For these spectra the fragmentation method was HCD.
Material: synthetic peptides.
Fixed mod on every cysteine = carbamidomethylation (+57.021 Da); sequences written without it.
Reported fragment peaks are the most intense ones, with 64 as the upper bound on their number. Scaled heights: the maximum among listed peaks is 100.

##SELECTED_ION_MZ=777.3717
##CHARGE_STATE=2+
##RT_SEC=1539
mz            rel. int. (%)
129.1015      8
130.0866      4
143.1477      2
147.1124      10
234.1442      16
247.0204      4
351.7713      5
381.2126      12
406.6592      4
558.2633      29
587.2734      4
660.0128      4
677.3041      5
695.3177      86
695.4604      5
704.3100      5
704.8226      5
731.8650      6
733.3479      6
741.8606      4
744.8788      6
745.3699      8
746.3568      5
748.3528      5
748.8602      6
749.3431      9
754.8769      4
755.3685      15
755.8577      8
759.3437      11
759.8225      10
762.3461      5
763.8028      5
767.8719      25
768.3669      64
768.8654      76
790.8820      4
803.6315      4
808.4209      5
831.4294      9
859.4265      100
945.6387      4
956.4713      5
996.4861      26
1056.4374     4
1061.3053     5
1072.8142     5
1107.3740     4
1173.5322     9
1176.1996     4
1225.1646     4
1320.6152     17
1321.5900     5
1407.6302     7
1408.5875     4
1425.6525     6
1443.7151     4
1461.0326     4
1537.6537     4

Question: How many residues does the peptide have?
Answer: 14 amino acid residues.

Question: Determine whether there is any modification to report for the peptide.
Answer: No.

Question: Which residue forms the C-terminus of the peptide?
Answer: That is lysine (K).

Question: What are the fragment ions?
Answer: y1-H2O 129.1015 | y1-NH3 130.0866 | y1 147.1124 | y2 234.1442 | y3 381.2126 | b5 558.2633 | b11^2 587.2734 | y6-H2O 677.3041 | y6 695.3177 | b13^2 704.3100 | precursor-H2O^2 768.3669 | precursor-NH3^2 768.8654 | a8 831.4294 | b8 859.4265 | b9 956.4713 | y9 996.4861 | b11 1173.5322 | b12 1320.6152 | b13 1407.6302

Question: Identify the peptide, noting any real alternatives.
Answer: {"RGQTDTSLPGCFSK": 0.99}

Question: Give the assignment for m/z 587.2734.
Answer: m/z 587.2734 is labelled b11^2, which refers to the first 11 residues (RGQTDTSLPGC), charge 2+.

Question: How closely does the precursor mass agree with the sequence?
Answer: Theoretical m/z = 777.3725, thus error = -1.0 ppm.

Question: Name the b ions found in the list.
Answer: b5, b8, b9, b11, b12 and b13.

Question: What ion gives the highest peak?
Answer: The peak at m/z 859.4265 is the ion b8, which here means the first 8 residues (RGQTDTSL), charge 1+.